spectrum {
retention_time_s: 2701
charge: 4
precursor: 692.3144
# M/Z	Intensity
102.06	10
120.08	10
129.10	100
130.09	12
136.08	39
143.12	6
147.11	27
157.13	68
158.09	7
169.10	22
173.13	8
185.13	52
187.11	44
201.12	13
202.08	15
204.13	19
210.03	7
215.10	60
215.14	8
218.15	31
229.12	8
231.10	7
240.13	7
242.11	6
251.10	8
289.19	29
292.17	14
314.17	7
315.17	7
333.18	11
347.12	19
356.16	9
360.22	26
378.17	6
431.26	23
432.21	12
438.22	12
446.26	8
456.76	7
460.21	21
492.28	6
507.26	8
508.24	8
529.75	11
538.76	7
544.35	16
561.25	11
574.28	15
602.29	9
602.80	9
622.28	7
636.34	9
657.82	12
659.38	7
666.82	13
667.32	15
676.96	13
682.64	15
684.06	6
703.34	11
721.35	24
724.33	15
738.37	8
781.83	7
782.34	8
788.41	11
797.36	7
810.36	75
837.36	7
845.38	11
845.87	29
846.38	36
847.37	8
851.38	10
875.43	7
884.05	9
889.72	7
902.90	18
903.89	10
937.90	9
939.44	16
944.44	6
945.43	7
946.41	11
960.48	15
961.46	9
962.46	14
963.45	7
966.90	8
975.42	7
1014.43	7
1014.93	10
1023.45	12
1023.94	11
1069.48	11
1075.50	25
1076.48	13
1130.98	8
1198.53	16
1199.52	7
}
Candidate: VDYKTNPGSNAGDDEKDGDEDLAAAAK [99%]
Source protein: J domain-containing protein (AXG93_2189s1230, A0A176WQV3)
Taxon: Marchantia polymorpha
Measured neutral mass: 2765.228 Da
Order taken from the database: T5-N6, P7-G8, G18-D19
Fragment ions: 147.11 is y1, 218.15 is y2, 289.19 is y3, 360.22 is y4, 431.26 is y5, 544.35 is y6, 659.38 is y7, 788.41 is y8, 960.48 is y10, 1075.50 is y11, 602.29 is y12(2+), 666.82 is y13(2+), 724.33 is y14(2+), 781.83 is y15(2+), 810.36 is y16(2+), 845.87 is y17(2+), 902.90 is y18(2+), 946.41 is y19(2+), 1023.45 is y21(2+), 682.64 is y21(3+), 1130.98 is y23(2+), 851.38 is y25(3+), 889.72 is y26(3+), 215.10 is b2, 378.17 is b3, 721.35 is b6, 875.43 is b8, 438.22 is b8(2+), 962.46 is b9, 538.76 is b10(2+), 574.28 is b11(2+), 782.34 is b15(2+), 846.38 is b16(2+), 903.89 is b17(2+), 129.10 is y1-H2O, 130.09 is y1-NH3, 201.12 is y2-NH3, 657.82 is y13-H2O(2+), 937.90 is y19-NH3(2+), 1014.43 is y21-H2O(2+), 1014.93 is y21-NH3(2+), 703.34 is b6-H2O, 944.44 is b9-H2O, 945.43 is b9-NH3, 529.75 is b10-H2O(2+), 837.36 is b16-H2O(2+), 187.11 is a2, 202.08 is int SN, 229.12 is int DL, 242.11 is int PGS, 292.17 is int YK, 356.16 is int NPGS, 507.26 is int YKTN, 508.24 is int DYKT, 102.06 is imm(E), 136.08 is imm(Y), 602.80 is y12(2+) M+1, 667.32 is y13(2+) M+1
Probable co-eluting peptide: ALEESNYELEGK/2 at m/z 691.33, with 185.13 is b2, 204.13 is y2, 314.17 is b3, 333.18 is y3, 446.26 is y4, 939.44 is y8

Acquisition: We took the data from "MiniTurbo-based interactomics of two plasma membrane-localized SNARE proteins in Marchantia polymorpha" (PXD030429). Taxon: Marchantia polymorpha. Proteolysis was carried out with trypsin. Peptides were fragmented with HCD and the spectra were recorded on Q Exactive.